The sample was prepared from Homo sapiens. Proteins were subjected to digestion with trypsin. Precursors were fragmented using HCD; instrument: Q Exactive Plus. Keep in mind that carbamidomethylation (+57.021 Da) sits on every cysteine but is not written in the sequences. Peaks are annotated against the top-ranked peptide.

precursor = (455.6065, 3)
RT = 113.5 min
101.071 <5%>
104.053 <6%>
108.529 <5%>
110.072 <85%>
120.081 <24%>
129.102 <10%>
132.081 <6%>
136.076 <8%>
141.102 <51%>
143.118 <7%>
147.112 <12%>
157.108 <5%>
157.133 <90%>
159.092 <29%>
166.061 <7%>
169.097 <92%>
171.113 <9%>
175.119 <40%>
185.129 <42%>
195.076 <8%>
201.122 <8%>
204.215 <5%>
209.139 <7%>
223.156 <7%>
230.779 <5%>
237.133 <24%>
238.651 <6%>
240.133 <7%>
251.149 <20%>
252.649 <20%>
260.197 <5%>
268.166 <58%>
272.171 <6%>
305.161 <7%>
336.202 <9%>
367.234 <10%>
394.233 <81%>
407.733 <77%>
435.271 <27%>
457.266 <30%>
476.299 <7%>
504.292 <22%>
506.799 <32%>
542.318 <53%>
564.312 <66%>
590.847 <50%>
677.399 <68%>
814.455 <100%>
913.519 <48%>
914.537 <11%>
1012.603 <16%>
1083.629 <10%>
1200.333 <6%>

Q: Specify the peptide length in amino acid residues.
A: 12 residues long.

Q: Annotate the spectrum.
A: 175.119 is y1+ +R; 435.271 is y3+ +LF; 564.312 is y4+ +E; 677.399 is y5+ +I; 814.455 is y6+ +H; 407.733 is y6++; 913.519 is y7+ +V; 457.266 is y7++; 506.799 is y8++ +V; 1083.629 is y9+ +A; 542.318 is y9++; 590.847 is y10++ +P; 394.233 is y10+++; 185.129 is b2+ +IA; 157.108 is y1-H2O+; 305.161 is y2-NH3+; 157.133 is a2+; 141.102 is internal-AP-CO; 143.118 is internal-AV-CO; 169.097 is internal-AP; 171.113 is internal-AV; 209.139 is internal-VH-CO; 223.156 is internal-HI-CO; 237.133 is internal-VH; 240.133 is internal-APA; 251.149 is internal-HI; 268.166 is internal-PAV; 336.202 is internal-VVH; 367.234 is internal-PAVV; 504.292 is internal-PAVVH; 110.072 is immonium H; 120.081 is immonium F

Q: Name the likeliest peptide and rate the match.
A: {"IAPAVVHIELFR": 0.99}